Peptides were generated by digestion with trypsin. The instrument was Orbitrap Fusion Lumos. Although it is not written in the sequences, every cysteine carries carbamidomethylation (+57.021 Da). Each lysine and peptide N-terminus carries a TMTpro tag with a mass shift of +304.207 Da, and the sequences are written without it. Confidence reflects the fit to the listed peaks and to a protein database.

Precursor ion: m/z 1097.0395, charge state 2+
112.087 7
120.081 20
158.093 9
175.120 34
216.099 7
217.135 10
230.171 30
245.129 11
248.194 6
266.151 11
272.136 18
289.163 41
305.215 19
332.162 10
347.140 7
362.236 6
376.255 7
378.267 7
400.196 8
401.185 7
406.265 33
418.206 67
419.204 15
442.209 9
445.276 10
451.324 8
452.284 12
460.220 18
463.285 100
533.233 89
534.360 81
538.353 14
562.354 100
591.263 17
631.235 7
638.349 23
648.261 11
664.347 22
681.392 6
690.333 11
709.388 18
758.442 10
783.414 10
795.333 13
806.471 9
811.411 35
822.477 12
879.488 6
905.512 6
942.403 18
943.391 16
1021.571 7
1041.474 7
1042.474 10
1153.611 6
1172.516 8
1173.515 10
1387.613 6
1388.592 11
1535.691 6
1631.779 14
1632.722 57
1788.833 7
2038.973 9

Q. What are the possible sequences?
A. TGVPFSQMVFFDDENR
Conf.: almost certain

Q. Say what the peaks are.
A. 562.354 (b3), 463.285 (b2), 533.233 (y4), 534.360 (a3), 418.206 (y3), 289.163 (y2), 175.120 (y1), 406.265 (b1), 120.081 (imm F), 305.215 (tag ion), 272.136 (y2-NH3), 942.403 (y7), 460.220 (internal PFSQ), 591.263 (internal PFSQM), 795.333 (y6), 245.129 (internal PF), 648.261 (y5), 690.333 (internal PFSQMV), 1173.515 (y9 iso1), 445.276 (b2-H2O), 217.135 (internal PF-CO), 332.162 (internal PFS), 806.471 (b5), 158.093 (y1-NH3), 1172.516 (y9), 400.196 (y3-H2O), 378.267 (a1), 1041.474 (y8), 216.099 (internal SQ), 401.185 (y3-NH3), 347.140 (internal SQM), 1021.571 (b7), 631.235 (y5-NH3), 112.087 (imm R-NH3), 1387.613 (y11)
Likely co-fragmented peptide: ACQFPVSLLEECSGVTDANFGYSK (3+), giving 451.324 (y1), 538.353 (y2), 664.347 (b3), 758.442 (y4), 811.411 (b4), 905.512 (y5)